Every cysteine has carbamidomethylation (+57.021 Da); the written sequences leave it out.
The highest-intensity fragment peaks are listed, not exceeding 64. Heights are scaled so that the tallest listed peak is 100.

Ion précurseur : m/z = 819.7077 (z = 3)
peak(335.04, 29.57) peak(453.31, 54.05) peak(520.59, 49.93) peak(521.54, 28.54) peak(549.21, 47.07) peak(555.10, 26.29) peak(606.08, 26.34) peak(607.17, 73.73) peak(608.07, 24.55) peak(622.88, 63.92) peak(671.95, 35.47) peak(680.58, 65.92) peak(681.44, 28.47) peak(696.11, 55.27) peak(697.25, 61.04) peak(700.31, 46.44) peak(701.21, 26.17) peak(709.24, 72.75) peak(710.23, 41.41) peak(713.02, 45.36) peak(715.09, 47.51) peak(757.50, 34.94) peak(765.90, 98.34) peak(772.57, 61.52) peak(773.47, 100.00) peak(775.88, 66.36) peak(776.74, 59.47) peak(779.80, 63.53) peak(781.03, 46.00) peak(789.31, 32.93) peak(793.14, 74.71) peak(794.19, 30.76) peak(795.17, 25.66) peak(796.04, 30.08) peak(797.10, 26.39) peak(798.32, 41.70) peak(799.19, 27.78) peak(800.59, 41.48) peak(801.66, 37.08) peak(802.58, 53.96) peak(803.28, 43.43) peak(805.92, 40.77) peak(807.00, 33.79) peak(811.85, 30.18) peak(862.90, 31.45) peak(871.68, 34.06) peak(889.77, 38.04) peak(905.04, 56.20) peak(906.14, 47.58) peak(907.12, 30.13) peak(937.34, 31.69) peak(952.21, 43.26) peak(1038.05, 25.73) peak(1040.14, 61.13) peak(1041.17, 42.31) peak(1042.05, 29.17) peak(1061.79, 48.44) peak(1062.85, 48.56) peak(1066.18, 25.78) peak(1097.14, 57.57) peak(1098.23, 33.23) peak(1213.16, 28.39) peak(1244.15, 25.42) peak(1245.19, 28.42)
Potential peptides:
* KFGGDTPYSIM[+15.9949]FGPDICGYSTK	99%
Modifications: oxidation on M11
Formula: C110H161N25O35S2
Calculated mass: 2456.1028 Da
Error: -0.6 ppm
Backbone bonds with an ion: 11 of 21
Precursor neutral mass: 2456.101 Da
Stretches of unproven order: K1-G3, G4-T6, P7-Y8, S9-I10, D15-I16, G18-Y19, S20-K22
Fragment ions: y3 = 335.04; y5 = 555.10; b6 = 606.08; b11++ = 607.17; y11++ = 622.88; b12++ = 680.58; y12++ = 696.11; b13++ = 709.24; y6 = 715.09; b14++ = 757.50; y14++ = 796.04; b16++ = 871.68; b17++ = 952.21; y9 = 1040.14; y9 isotope = 1041.17; b19++ = 1061.79; y19++ = 1062.85; b10 = 1066.18; y10 = 1097.14; y10 isotope = 1098.23; b11 = 1213.16; y11 = 1244.15

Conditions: The protease used was trypsin. The data were collected using CID fragmentation. Low-resolution MS/MS; allow 0.5 m/z on fragment masses.